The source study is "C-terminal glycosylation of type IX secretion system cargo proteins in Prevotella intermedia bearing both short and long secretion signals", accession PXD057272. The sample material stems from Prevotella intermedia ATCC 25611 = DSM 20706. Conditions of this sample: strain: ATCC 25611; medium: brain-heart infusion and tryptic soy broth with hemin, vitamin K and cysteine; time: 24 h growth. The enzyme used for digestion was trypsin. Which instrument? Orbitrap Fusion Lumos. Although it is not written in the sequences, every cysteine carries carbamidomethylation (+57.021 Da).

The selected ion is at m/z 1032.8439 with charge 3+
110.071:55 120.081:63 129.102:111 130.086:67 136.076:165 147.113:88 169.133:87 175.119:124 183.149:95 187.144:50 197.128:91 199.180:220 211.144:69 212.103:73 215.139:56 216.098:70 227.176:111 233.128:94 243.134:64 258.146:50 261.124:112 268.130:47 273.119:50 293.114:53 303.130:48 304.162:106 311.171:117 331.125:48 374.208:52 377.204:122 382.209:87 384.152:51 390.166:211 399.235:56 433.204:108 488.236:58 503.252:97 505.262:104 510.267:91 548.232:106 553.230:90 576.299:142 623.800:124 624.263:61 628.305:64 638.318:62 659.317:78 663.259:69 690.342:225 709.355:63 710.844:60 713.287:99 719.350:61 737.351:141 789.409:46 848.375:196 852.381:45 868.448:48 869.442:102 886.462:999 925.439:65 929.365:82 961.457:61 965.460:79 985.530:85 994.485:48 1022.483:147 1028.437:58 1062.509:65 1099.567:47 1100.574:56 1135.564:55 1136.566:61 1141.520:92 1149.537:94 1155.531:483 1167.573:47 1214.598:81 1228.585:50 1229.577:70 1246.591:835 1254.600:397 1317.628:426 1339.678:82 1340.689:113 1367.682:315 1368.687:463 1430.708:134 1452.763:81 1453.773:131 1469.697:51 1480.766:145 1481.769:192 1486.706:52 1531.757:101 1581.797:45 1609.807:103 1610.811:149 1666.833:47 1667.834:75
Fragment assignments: 136.08 = immonium Y; 175.12 = y1; 183.15 = a2; 211.14 = b2; 258.15 = internal GIS; 303.13 = internal SNT; 304.16 = y2; 374.21 = b3; 390.17 = internal PYE; 433.20 = y3; 503.25 = b4; 548.23 = y4; 553.23 = internal PYEY; 623.80 = y11++; 624.26 = internal PYEYA; 659.32 = y12++; 663.26 = y5; 709.36 = a6; 737.35 = b6; 848.38 = y7; 961.46 = y8; 965.46 = b8; 994.49 = a9; 1022.48 = b9; 1062.51 = y9; 1135.56 = b10; 1136.57 = b10 13C; 1149.54 = y10; 1228.59 = y11-H2O; 1246.59 = y11; 1317.63 = y12; 1430.71 = y13; 1531.76 = y14
Putative peptide: LPYEYALDGISNTQTIAPSTLGKDDEER
Assignment confidence: 0.90
Modified residues: none | Explained intensity: 35% | Bond coverage: 20 of 27 | Order not fixed by the main ion series: L1-P2, Y5-A6, L7-D8, S11-Q14, G22-K23